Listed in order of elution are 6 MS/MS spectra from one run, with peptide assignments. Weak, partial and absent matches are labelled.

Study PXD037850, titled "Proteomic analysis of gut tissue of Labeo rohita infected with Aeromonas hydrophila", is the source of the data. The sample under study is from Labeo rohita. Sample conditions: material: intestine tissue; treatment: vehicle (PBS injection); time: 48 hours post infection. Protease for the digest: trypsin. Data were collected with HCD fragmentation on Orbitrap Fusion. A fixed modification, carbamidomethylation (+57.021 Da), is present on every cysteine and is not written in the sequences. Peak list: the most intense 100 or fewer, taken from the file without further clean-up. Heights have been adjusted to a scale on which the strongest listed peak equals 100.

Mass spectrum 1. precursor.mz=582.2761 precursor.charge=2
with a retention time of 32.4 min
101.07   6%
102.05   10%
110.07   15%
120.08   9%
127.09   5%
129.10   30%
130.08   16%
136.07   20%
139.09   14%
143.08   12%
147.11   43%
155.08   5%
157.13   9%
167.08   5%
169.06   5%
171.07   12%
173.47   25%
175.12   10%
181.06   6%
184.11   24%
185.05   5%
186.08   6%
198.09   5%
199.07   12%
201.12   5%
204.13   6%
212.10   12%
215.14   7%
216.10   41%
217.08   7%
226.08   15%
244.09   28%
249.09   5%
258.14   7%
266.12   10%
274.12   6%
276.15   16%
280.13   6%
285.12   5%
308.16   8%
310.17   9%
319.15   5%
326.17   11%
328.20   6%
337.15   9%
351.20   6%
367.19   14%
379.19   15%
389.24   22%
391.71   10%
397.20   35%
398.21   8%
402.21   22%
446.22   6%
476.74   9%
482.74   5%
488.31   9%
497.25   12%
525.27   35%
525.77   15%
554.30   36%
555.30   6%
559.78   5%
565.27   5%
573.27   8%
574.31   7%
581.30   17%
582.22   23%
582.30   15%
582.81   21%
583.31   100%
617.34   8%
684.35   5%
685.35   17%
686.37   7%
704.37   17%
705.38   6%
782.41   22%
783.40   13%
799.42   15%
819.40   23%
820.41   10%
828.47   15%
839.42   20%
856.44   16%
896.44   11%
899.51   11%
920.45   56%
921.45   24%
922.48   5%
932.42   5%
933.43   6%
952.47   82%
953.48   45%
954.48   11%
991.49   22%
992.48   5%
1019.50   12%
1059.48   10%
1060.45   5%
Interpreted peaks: 147.11 y1 +K, 276.15 y2 +E, 389.24 y3 +L, 488.31 y4 +V, 704.37 y6 +SE, 819.40 y7 +D, 920.45 y8 +T, 244.09 b2 +NE, 129.10 y1-18, 130.08 y1-17, 258.14 y2-18, 226.08 b2-18, 216.10 a2, 102.05 immonium E, 705.38 y6 isotope, 820.41 y7 isotope, 921.45 y8 isotope
Putative peptide: NETDSEVLEK
Reliability: almost certain, 99%

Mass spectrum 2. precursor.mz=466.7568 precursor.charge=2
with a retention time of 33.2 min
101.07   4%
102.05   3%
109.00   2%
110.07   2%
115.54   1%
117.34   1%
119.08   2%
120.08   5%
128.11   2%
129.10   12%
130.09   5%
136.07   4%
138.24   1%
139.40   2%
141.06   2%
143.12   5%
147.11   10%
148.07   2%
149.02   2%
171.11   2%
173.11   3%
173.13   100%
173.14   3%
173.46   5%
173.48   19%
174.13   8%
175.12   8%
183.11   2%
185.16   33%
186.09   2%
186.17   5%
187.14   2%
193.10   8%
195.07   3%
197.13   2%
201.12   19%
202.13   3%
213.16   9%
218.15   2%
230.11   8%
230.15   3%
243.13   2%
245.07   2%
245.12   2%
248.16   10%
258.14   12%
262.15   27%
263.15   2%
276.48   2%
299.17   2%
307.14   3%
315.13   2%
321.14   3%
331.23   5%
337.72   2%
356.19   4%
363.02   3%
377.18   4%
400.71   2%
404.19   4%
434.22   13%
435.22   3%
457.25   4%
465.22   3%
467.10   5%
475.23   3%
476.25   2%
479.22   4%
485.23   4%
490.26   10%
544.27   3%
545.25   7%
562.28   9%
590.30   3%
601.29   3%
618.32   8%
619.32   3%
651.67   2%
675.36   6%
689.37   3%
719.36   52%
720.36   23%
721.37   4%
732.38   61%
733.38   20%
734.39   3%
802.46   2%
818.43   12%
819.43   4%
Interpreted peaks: 147.11 y1 +K, 248.16 y2 +T, 434.22 y4 +GE, 562.28 y5 +Q, 675.36 y6 +L, 732.38 y7 +G, 201.12 b2 +SL, 258.14 b3 +G, 129.10 y1-18, 130.09 y1-17, 544.27 y5-18, 545.25 y5-17, 183.11 b2-18, 173.13 a2, 230.15 a3, 143.12 internal LG-28, 171.11 internal LG, 186.09 internal QG, 299.17 internal GLQ, 315.13 internal QGE, 356.19 internal GLQG, 101.07 immonium Q, 102.05 immonium E, 202.13 b2 isotope, 435.22 y4 isotope, 733.38 y7 isotope, 734.39 y7 2nd isotope
Putative peptide: SLGLQGETK
Reliability: almost certain, 99%
Probably co-isolated: IVTQIDSR/2 at m/z 466.26, with 175.12 y1, 213.16 b2, 262.15 y2, 377.18 y3, 490.26 y4, 618.32 y5, 719.36 y6, 818.43 y7

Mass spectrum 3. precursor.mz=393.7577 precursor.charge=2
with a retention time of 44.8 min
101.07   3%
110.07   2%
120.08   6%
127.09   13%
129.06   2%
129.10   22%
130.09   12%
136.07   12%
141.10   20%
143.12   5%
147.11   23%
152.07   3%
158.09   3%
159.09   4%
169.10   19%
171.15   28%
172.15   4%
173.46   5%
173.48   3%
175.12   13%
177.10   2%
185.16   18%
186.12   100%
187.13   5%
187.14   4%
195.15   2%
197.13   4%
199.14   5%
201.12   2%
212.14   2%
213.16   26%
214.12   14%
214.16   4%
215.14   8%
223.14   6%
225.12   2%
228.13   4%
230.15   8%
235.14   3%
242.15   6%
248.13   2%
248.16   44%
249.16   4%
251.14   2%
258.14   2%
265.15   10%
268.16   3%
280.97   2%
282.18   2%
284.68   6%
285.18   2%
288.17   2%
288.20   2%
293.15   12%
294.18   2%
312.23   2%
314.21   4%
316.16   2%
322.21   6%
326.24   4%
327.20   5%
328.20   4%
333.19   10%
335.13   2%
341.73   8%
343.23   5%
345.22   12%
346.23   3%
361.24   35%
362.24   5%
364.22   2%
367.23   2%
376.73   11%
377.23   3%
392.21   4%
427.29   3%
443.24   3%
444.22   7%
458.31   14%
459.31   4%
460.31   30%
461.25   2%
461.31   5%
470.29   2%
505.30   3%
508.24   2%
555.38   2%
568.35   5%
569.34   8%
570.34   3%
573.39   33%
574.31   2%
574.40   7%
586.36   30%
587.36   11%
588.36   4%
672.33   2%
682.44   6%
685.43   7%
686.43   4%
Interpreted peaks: 147.11 y1 +K, 248.16 y2 +T, 361.24 y3 +L, 460.31 y4 +V, 573.39 y5 +L, 214.12 b2 +NV, 327.20 b3 +L, 129.10 y1-18, 130.09 y1-17, 230.15 y2-18, 343.23 y3-18, 186.12 a2, 312.23 internal VLV, 314.21 internal VLT, 326.24 internal LVL, 427.29 internal LVLT, 187.13 a2 isotope, 249.16 y2 isotope, 362.24 y3 isotope, 461.31 y4 isotope, 574.40 y5 isotope
Putative peptide: NVLVLTK
Reliability: almost certain, 99%
Probably co-isolated: VVQIGLR/2 at m/z 392.76, with 175.12 y1, 199.14 b2, 288.20 y2, 345.22 y3, 458.31 y4, 586.36 y5, 685.43 y6

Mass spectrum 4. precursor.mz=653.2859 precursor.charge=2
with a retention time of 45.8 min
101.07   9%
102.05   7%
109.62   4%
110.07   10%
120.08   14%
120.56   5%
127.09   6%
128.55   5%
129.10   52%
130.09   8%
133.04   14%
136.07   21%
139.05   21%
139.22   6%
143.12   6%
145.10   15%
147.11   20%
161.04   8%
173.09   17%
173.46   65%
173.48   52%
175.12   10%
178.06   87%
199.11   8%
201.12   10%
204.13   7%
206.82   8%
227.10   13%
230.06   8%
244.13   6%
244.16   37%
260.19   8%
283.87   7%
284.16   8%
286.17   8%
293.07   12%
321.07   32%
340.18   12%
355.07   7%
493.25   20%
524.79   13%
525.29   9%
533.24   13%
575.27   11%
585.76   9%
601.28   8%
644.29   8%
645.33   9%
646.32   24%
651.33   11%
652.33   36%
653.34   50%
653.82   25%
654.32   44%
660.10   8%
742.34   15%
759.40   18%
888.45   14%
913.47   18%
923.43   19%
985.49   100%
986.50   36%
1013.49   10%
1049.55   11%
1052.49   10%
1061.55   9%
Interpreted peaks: 147.11 y1 +K, 244.16 y2 +P, 533.24 y4 +CE, 646.32 y5 +I, 759.40 y6 +I, 985.49 y8 +PE, 493.25 y8^2+, 321.07 b2 +CC, 129.10 y1-18, 130.09 y1-17, 133.04 a1, 293.07 a2, 340.18 internal PEI, 742.34 internal PEIICE, 102.05 immonium E, 986.50 y8 isotope
Putative peptide: CCPEIICEPK
Reliability: almost certain, 99%

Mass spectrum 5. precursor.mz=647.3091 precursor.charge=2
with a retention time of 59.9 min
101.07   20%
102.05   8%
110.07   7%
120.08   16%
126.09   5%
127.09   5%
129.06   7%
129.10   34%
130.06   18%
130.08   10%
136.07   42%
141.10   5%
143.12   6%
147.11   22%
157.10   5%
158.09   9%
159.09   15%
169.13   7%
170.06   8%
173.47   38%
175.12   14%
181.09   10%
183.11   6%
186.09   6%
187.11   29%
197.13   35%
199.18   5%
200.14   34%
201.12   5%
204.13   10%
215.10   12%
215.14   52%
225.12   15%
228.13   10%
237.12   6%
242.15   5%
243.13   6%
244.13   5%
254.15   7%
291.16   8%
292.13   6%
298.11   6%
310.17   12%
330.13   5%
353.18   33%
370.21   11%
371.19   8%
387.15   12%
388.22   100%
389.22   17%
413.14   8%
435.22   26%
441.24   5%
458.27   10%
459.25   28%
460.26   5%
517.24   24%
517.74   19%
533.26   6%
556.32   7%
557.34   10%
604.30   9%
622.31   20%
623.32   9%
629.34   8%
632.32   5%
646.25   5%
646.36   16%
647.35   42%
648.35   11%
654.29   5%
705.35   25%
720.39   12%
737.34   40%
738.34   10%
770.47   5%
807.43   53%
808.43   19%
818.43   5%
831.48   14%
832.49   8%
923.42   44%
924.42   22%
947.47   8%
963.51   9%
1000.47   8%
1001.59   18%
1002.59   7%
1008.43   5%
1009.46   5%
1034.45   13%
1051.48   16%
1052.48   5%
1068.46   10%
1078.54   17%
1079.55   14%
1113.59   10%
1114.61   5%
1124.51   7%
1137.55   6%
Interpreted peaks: 147.11 y1 +K, 204.13 y2 +G, 291.16 y3 +S, 388.22 y4 +P, 459.25 y5 +A, 622.31 y6 +Y, 737.34 y7 +D, 923.42 y8 +W, 1051.48 y9 +Q, 243.13 b2 +EI, 371.19 b3 +Q, 129.10 y1-18, 130.08 y1-17, 187.11 y2-17, 370.21 y4-18, 441.24 y5-18, 604.30 y6-18, 1034.45 y9-17, 517.24 y9-18^2+, 225.12 b2-18, 353.18 b3-18, 654.29 b5-18, 102.05 a1, 215.14 a2, 242.15 internal IQ, 101.07 immonium Q, 136.07 immonium Y, 159.09 immonium W, 389.22 y4 isotope, 460.26 y5 isotope, 517.74 y9-18^2+ isotope, 623.32 y6 isotope, 738.34 y7 isotope, 924.42 y8 isotope, 1052.48 y9 isotope
Putative peptide: EIQWDYAPSGK
Reliability: almost certain, 99%
Probably co-isolated: FKLNESFEEITADDRK/3 at m/z 647.99, with 533.26 y4, 705.35 y6, 818.43 y7, 947.47 y8, 1124.51 b9

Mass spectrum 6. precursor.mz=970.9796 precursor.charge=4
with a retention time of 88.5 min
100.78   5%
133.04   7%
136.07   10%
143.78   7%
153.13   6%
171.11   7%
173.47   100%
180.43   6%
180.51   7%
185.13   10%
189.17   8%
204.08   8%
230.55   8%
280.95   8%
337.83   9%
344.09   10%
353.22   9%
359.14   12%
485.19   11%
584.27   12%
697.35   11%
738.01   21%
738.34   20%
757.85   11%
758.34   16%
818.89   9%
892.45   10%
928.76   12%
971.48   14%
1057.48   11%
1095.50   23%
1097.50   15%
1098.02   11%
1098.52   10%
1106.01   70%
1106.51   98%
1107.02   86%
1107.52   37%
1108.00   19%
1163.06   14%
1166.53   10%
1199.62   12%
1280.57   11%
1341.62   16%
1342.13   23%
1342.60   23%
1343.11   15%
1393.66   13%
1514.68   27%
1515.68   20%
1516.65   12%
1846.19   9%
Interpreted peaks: 1166.53 y10, 1280.57 y11 +N, 1514.68 y13 +PH, 757.85 y13^2+, 1057.48 y19^2+, 1106.01 y20^2+ +P, 1341.62 y24^2+, 185.13 b2 +LA, 1097.50 y20-17^2+, 485.19 internal PTNGD, 133.04 immonium C(cam), 136.07 immonium Y, 758.34 y13^2+ isotope, 1106.51 y20^2+ isotope, 1107.02 y20^2+ 2nd isotope, 1107.52 y20^2+ 3rd isotope, 1342.13 y24^2+ isotope, 1515.68 y13 isotope
Putative peptide: LATPVTVSDTITPTCLPTNGDVLPHNAPCYVTGWGR
Reliability: about even, 60%